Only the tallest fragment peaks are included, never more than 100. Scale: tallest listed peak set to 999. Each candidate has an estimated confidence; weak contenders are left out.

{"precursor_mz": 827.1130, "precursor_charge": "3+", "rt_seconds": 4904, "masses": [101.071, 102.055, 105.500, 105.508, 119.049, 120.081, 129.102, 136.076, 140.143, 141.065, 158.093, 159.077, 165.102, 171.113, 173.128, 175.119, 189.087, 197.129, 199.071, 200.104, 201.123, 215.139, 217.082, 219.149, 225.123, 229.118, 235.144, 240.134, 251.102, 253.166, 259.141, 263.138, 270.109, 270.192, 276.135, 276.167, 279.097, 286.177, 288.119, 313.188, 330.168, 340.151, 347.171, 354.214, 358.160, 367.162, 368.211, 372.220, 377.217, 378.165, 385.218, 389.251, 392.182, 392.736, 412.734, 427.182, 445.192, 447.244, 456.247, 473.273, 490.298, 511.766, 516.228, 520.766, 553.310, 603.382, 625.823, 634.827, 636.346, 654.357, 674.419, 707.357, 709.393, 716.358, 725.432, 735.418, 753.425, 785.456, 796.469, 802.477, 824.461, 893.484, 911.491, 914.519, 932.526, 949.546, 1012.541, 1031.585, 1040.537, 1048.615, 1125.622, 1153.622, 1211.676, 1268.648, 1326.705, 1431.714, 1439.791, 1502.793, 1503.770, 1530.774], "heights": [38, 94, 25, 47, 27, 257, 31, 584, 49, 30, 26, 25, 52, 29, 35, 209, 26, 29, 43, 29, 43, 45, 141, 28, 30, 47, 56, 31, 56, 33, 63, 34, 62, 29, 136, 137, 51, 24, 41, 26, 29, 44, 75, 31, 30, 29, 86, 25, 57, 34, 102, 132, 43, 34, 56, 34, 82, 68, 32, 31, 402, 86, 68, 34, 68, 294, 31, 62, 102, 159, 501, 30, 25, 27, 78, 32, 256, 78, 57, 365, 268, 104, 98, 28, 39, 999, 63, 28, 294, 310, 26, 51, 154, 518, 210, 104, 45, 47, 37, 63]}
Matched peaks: 175.119 -> y1, 276.167 -> y2, 389.251 -> y3, 490.298 -> y4, 603.382 -> y5, 674.419 -> y6, 802.477 -> y7, 949.546 -> y8, 1048.615 -> y9, 1211.676 -> y10, 1326.705 -> y11, 1439.791 -> y12, 270.192 -> b2, 385.218 -> b3, 553.310 -> b5, 654.357 -> b6, 753.425 -> b7, 377.217 -> b7 2+, 824.461 -> b8, 412.734 -> b8 2+, 911.491 -> b9, 456.247 -> b9 2+, 1040.537 -> b10, 520.766 -> b10 2+, 1153.622 -> b11, 1268.648 -> b12, 634.827 -> b12 2+, 1431.714 -> b13, 716.358 -> b13 2+, 1530.774 -> b14, 158.093 -> y1-NH3, 259.141 -> y2-NH3, 372.220 -> y3-NH3, 473.273 -> y4-NH3, 785.456 -> y7-NH3, 392.736 -> y7-H2O 2+, 932.526 -> y8-NH3, 1031.585 -> y9-NH3, 253.166 -> b2-NH3, 636.346 -> b6-H2O, 735.418 -> b7-H2O, 368.211 -> b7-H2O 2+, 893.484 -> b9-H2O, 447.244 -> b9-H2O 2+, 511.766 -> b10-H2O 2+, 625.823 -> b12-H2O 2+, 707.357 -> b13-H2O 2+, 725.432 -> a7, 796.469 -> a8, 1012.541 -> a10, 1125.622 -> a11, 1502.793 -> a14, 141.065 -> internal-AS-H2O, 159.077 -> internal-AS, 171.113 -> internal-VA, 173.128 -> internal-TV-CO, 189.087 -> internal-SE-CO, 197.129 -> internal-IT-H2O, 199.071 -> internal-SE-H2O, 200.104 -> internal-QA, 201.123 -> internal-TV, 215.139 -> internal-IT, 217.082 -> internal-SE, 229.118 -> internal-LD, 235.144 -> internal-YV-CO, 251.102 -> internal-DY-CO, 263.138 -> internal-YV, 270.109 -> internal-ASE-H2O, 276.135 -> internal-FQ, 279.097 -> internal-DY, 286.177 -> internal-AIT, 288.119 -> internal-ASE, 313.188 -> internal-QAI, 330.168 -> internal-SEL, 340.151 -> internal-ELD-H2O, 347.171 -> internal-FQA, 358.160 -> internal-ELD, 378.165 -> internal-DYV, 392.182 -> internal-LDY, 445.192 -> internal-SELD, 101.071 -> immonium Q, 102.055 -> immonium E, 120.081 -> immonium F, 136.076 -> immonium Y
What it could be:
- LRDPATVASELDYVFQAITLTR - 99%
Modified residues: none
Matched intensity: 94%
Bonds covered: 19 of 21
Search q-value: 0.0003
Order not fixed by the main ion series: L1-R2, P4-A5

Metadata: Sample source (organism): Sus scrofa domesticus. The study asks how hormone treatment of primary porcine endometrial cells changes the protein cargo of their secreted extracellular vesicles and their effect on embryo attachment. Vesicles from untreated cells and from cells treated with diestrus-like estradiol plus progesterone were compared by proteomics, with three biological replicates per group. Enzyme used for proteolysis: trypsin. Spectrometer: Q Exactive.